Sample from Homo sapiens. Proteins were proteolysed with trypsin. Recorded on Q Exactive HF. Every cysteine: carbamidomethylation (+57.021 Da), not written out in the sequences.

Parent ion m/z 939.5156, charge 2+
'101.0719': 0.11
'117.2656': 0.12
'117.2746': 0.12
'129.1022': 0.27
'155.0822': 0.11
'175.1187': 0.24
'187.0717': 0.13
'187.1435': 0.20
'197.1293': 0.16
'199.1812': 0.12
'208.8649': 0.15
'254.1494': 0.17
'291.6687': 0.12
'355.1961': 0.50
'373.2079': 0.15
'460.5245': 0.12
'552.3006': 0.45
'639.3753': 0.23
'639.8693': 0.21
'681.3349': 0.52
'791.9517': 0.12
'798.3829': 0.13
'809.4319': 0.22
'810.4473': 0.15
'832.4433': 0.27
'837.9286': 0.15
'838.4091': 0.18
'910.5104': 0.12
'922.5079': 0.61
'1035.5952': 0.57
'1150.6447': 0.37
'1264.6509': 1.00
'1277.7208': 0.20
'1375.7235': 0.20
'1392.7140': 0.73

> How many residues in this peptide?
16 residues.

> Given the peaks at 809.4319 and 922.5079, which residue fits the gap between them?
That is a gap of 113.0760, so it matches leucine or isoleucine (L/I) (residue mass 113.0841).

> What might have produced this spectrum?
1. LTGTIQNDILKEFMVR (99%)

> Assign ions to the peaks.
immonium Q at 101.0719, y1+ at 175.1187, a2+ at 187.1435, b2-H2O+ at 197.1293, b3-H2O+ at 254.1494, b4-H2O+ at 355.1961, b4+ at 373.2079, y4+ at 552.3006, y5+ at 681.3349, y6+ at 809.4319, y14++ at 832.4433, y7+ at 922.5079, y8+ at 1035.5952, y9+ at 1150.6447, y10+ at 1264.6509, y11-NH3+ at 1375.7235, y11+ at 1392.7140